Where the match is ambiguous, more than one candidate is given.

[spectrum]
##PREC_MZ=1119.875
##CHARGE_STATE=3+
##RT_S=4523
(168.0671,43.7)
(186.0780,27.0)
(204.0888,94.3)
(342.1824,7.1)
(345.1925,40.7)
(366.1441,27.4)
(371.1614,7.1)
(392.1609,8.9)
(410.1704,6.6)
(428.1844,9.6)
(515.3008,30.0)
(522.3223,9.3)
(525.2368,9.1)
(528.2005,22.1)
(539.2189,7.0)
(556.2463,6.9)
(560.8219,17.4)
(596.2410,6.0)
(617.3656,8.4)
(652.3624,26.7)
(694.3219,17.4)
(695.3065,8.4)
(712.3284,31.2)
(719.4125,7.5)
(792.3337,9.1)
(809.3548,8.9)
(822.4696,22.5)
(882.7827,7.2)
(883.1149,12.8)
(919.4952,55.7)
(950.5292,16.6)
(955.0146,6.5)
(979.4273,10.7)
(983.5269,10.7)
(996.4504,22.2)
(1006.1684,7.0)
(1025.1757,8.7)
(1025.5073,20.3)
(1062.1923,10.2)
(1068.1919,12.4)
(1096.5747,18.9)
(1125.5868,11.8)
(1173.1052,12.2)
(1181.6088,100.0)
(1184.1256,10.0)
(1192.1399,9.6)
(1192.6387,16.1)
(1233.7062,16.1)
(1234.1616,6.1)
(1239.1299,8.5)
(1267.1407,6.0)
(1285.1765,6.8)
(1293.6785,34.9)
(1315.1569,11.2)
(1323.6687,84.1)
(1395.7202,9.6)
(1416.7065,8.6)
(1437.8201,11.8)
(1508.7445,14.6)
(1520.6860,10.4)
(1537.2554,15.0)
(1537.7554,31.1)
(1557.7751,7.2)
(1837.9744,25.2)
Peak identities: 345.1925 [y3], 515.3008 [y5], 652.3624 [y6], 822.4696 [y8], 950.5292 [y9], 560.8219 [y11^2], 617.3656 [y12^2], 1437.8201 [y14], 719.4125 [y14^2], 1837.9744 [y18], 919.4952 [y18^2], 955.0146 [y19^2], 983.5269 [y20^2], 1096.5747 [y22^2], 1181.6088 [y24^2], 1267.1407 [y26^2], 1323.6687 [y27^2], 1416.7065 [y29^2], 1508.7445 [y31^2], 1537.2554 [y32^2], 1025.1757 [y32^3], 342.1824 [b4], 996.4504 [b11], 1520.6860 [b17], 1173.1052 [y24-NH3^2], 1315.1569 [y27-NH3^2], 694.3219 [b8-H2O], 695.3065 [b8-NH3], 979.4273 [b11-NH3], 371.1614 [int(PSGE)], 525.2368 [int(P(ox)GPEGA)], 1025.5073 [y32^3 isotope], 1537.7554 [y32^2 isotope]
Suggested sequence: GVQGPSGEP(ox)GNP(ox)GPEGAP(ox)GTEGFIGLQGLHGLP(ox)GR
Chance of being right: 0.75

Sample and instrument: Sample source (organism): Sus scrofa. Recorded for this sample: material: small intestinal submucosa; treatment: decellularized (commercial). Protein digestion was performed with trypsin. Instrument = Orbitrap Fusion.